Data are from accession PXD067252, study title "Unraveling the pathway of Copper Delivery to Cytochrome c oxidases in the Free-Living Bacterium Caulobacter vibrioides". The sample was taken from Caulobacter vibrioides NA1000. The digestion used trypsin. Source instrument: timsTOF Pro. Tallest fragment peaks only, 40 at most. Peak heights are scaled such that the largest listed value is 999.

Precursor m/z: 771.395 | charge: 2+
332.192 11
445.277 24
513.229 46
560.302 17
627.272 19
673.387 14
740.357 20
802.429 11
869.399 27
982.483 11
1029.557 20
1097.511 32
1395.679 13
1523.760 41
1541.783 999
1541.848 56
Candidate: QS(-h2o)SLDNLEIDLNAK, unlikely, 35% / QSS(-h2o)LDNLEIDLNAK, unlikely, 35% / QSSLD(-h2o)NLEIDLNAK, unlikely, 20%
These differ only in where the modification sits.
From protein: ExbD-family protein (CCNA_00324, A0A0H3C4A4) | Taxon: Caulobacter vibrioides | Neutral mass: 1540.775 Da
Peak annotations under the best match: {"332.192": "y3", "445.277": "y4", "513.229": "b5", "560.302": "y5", "627.272": "b6", "673.387": "y6", "740.357": "b7", "802.429": "y7", "869.399": "b8", "982.483": "b9", "1029.557": "y9", "1097.511": "b10", "1395.679": "b13", "1541.783": "parent"}